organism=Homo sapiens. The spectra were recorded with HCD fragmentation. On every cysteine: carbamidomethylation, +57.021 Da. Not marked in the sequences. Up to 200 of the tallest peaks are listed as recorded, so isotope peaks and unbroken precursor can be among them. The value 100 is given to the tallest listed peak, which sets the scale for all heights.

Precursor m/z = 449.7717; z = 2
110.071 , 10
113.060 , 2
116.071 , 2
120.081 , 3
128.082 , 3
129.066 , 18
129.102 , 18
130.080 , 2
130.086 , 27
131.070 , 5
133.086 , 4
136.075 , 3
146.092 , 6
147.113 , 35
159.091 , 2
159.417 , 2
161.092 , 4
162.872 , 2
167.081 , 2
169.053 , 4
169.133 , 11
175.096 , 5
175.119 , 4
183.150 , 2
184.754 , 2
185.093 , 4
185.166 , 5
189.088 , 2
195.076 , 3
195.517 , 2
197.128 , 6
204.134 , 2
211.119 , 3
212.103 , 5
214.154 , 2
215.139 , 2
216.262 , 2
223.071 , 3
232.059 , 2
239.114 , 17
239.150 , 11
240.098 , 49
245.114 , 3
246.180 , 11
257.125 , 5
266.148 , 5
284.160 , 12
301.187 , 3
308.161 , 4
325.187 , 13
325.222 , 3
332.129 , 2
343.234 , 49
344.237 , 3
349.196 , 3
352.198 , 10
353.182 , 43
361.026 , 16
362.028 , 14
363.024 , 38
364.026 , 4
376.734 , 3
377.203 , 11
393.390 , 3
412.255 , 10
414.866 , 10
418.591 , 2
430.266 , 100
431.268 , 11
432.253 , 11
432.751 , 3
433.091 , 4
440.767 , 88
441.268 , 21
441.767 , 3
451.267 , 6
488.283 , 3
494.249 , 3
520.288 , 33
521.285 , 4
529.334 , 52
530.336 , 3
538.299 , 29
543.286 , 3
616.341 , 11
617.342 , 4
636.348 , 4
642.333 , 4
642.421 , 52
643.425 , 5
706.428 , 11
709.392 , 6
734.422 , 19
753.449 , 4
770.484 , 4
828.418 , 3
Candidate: QQLVSPVK
How sure: near certain
Mods: none
Elemental formula: C40H71N11O12
Calculated monoisotopic mass: 897.5284 Da
Error: +0.5 ppm
Matched intensity: 66%
Annotation:
430.266 y4+
440.767 precursor-H2O++
642.421 y6+
529.334 y5+
343.234 y3+
240.098 b2-NH3+
353.182 b3-NH3+
147.113 y1+
538.299 b5-H2O+
130.086 y1-NH3+
441.268 precursor-H2O++ 13C
734.422 b7-H2O+
129.102 y1-H2O+
239.114 b2-H2O+
284.160 int VSP
431.268 y4+ 13C
169.133 int PV-CO
246.180 y2+
412.255 y4-H2O+
352.198 b3-H2O+
197.128 int PV
266.148 int VSP-H2O
643.425 y6+ 13C
257.125 b2+
185.093 int SP
770.484 y7+
753.449 y7-NH3+
441.767 precursor-H2O++ 13C2
530.336 y5+ 13C
376.734 y7-H2O++
325.222 y3-H2O+
344.237 y3+ 13C
167.081 int SP-H2O